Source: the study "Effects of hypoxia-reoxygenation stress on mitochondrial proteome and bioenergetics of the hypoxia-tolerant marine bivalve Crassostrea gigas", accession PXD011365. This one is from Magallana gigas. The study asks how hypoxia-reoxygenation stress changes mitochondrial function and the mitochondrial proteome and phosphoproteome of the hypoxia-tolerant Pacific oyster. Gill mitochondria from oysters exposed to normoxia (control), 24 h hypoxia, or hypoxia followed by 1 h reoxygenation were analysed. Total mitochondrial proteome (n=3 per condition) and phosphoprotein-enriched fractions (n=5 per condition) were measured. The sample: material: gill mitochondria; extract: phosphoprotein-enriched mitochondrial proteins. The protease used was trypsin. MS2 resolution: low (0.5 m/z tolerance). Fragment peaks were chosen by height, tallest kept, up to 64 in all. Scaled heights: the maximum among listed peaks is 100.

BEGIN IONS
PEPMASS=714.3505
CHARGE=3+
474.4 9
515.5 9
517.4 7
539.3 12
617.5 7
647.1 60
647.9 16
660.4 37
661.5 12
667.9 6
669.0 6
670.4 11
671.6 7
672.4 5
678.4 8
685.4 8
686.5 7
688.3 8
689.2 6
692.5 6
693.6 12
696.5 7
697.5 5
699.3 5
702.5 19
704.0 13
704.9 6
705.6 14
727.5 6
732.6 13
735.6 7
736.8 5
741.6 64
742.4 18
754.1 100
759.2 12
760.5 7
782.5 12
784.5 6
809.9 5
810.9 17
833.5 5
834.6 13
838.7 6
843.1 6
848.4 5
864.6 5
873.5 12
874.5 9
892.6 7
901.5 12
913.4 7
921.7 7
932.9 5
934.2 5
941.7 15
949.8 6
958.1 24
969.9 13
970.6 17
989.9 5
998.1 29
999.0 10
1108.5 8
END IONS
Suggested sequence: LLLGGYDDFNC[+57.0215]NVWDVLK
P(correct): 0.99
Other possibilities: none found
Theoretical neutral mass: 2140.0299 Da | Precursor error: -0.1 ppm | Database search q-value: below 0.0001 | Neutral mass: 2140.030 Da
Fragment annotation:
754.1 → y12-H2O^2
741.6 → b13^2
660.4 → y5
998.1 → b17^2
958.1 → y16^2
647.9 → y10^2
941.7 → b16^2
705.6 → y11^2
834.6 → b14^2
732.6 → b13-H2O^2 or b7
901.5 → y15^2
661.5 → y5+i
759.2 → y6
873.5 → y7
474.4 → y4
1108.5 → b10
617.5 → b6